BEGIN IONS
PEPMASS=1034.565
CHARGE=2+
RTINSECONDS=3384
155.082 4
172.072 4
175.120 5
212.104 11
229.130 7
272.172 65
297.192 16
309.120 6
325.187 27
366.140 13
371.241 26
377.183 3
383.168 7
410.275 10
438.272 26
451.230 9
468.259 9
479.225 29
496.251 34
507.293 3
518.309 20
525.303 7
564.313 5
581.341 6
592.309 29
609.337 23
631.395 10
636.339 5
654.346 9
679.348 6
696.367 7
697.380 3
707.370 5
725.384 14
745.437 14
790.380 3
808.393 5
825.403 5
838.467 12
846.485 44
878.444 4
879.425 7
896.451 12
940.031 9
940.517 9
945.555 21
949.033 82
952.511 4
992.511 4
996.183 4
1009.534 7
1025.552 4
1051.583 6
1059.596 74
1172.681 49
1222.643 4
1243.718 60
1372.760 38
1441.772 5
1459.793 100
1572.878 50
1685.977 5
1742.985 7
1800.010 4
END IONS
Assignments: 175.12 y1; 272.17 y2; 371.24 y3; 518.31 y4; 631.40 y5; 745.44 y6; 846.49 y7; 945.56 y8; 1059.60 y9; 1172.68 y10; 1243.72 y11; 1372.76 y12; 1459.79 y13; 1572.88 y14; 1742.99 y16; 1800.01 y17; 949.03 y18^2; 172.07 b2; 383.17 b5; 496.25 b6; 609.34 b7; 696.37 b8; 896.45 b10; 1009.53 b11; 1222.64 b13; 1441.77 y13-H2O; 940.03 y18-H2O^2; 940.52 y18-NH3^2; 309.12 b4-NH3; 366.14 b5-NH3; 479.23 b6-NH3; 592.31 b7-NH3; 679.35 b8-NH3; 808.39 b9-NH3; 878.44 b10-H2O; 879.43 b10-NH3; 992.51 b11-NH3; 468.26 a6; 581.34 a7; 1025.55 parent-H2O^2; 155.08 int PG; 212.10 int NP; 325.19 int PGGL; 438.27 int PGGLL; 525.30 int PGGLLS
Best candidate: GNPGGLLSEAINVTNLFVPR (confident, 98%)
Mods: none; Elemental formula: C92H150N26O28; Share of listed intensity explained: 88%; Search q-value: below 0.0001; Observed mass: 2067.115 Da; Stretches of unproven order: G1-N2

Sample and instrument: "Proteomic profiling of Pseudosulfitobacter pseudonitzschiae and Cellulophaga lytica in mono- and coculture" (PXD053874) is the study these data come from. The study's record names Cellulophaga lytica and Pseudosulfitobacter pseudonitzschiae. The study examines how coculture on agar affects the proteomes of the marine bacteria Pseudosulfitobacter pseudonitzschiae SW and Cellulophaga lytica PlyA2, which interact through microbial hitchhiking. Monocultures of each strain and cocultures were grown on rich marine agar, with four biological replicate plates per condition, and analysed by label-free shotgun proteomics. Recorded for this sample: material: cells from agar colonies; medium: RMAR agar (1.2% agar). Digestion protease: trypsin. Instrument = Orbitrap Exploris 480; fragmentation = HCD.